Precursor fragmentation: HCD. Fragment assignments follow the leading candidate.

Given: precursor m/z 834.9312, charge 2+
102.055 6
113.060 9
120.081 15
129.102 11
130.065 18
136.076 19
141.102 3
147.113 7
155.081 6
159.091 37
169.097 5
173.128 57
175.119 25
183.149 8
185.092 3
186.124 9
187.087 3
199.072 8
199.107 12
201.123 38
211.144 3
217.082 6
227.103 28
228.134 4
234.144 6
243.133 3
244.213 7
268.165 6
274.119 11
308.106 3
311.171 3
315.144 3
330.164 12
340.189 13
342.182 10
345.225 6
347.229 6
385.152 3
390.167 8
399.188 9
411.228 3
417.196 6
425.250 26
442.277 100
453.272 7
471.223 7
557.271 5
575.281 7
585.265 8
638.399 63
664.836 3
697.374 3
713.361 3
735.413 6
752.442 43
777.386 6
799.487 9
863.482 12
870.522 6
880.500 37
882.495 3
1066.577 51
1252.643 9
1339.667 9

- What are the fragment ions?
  {"Imm-E": 102.055, "internal PG": 155.081, "Imm-W": 159.091, "a2": 173.128, "y1": 175.119, "internal ES-H2O": 199.072, "b2": 201.123, "internal ES": 217.082, "internal LE": 243.133, "internal PGL": 268.165, "internal SW": 274.119, "internal NPV": 311.171, "internal WQ": 315.144, "b3": 330.164, "y3": 345.225, "b4-H2O": 399.188, "b4": 417.196, "y4-NH3": 425.250, "y4": 442.277, "b5-H2O": 585.265, "y6": 638.399, "y7-NH3": 735.413, "y7": 752.442, "y8": 880.500, "y9": 1066.577}

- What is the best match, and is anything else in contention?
  SLESWWQNPVPGLR
How sure: firm

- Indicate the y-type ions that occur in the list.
  y1, y3, y4, y6, y7, y8 and y9.

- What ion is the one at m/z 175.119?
  At m/z 175.119: y1, corresponding to the last residue (R), charge 1+.

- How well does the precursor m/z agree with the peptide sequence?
  Error in ppm: +3.5 (calculated m/z 834.9283).